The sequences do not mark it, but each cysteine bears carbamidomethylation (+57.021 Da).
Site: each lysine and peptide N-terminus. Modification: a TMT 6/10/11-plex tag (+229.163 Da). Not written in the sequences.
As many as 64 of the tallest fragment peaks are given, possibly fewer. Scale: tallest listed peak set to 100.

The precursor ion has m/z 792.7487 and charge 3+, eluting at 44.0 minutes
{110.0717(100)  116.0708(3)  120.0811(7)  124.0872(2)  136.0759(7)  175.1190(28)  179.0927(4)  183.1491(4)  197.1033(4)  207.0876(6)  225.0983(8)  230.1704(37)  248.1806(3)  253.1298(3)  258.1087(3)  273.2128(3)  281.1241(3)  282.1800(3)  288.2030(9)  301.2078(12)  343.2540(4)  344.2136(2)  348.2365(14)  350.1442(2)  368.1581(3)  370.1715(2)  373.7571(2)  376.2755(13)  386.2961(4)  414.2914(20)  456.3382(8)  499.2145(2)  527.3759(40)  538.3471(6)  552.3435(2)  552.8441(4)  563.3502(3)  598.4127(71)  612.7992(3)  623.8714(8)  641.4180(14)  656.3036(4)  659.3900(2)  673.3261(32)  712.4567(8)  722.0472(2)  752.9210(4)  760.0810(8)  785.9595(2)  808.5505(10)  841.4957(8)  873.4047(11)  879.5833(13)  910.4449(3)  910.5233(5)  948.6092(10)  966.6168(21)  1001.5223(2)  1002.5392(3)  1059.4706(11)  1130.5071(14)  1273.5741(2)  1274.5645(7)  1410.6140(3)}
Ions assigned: y1 at 175.1190, y6 at 673.3261, y8 at 873.4047, y10 at 1059.4706, y11 at 1130.5071, y12 at 1273.5741, y13 at 1410.6140, b1 at 301.2078, b2 at 414.2914, b3 at 527.3759, b4 at 598.4127, b6 at 808.5505, b7 at 879.5833, b8 at 966.6168, b9^2 at 552.3435, b10^2 at 623.8714, b11^2 at 659.3900, y6-NH3 at 656.3036, b8-H2O at 948.6092, a1 at 273.2128, a2 at 386.2961, int(SH-CO) at 197.1033, int(SH-H2O) at 207.0876, int(SH) at 225.0983, int(HE(+14.02)-CO) at 253.1298, int(QE) at 258.1087, int(HE(+14.02)) at 281.1241, int(LAP) at 282.1800, int(SHE(+14.02)-H2O) at 350.1442, int(SHE(+14.02)) at 368.1581, int(PGSQ) at 370.1715, int(PGSQE) at 499.2145, Imm-H at 110.0717, tag ion at 230.1704
Candidate: ALLAPLASHE(+14.02)AGEAEPGSQER (confidence 90%)
Theoretical neutral mass: 2375.2284 Da
Precursor error: -1.7 ppm
Intensity explained: 75%
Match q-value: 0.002
Protein: Kinesin light chain 2 (Klc2, O88448)
Location: 37-57
Species: Mus musculus

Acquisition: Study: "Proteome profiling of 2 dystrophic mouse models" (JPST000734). organism=Mus musculus. Recorded for this sample: strain: C57BL/6 background; material: tibialis anterior muscle; health: mixed: healthy and Duchenne muscular dystrophy models; multiplexed genotypes: wild type, mdx, mdx52 (3 mice each); fraction: IEF fraction 72. Protease used: trypsin. Instrument and fragmentation method: Q Exactive, HCD.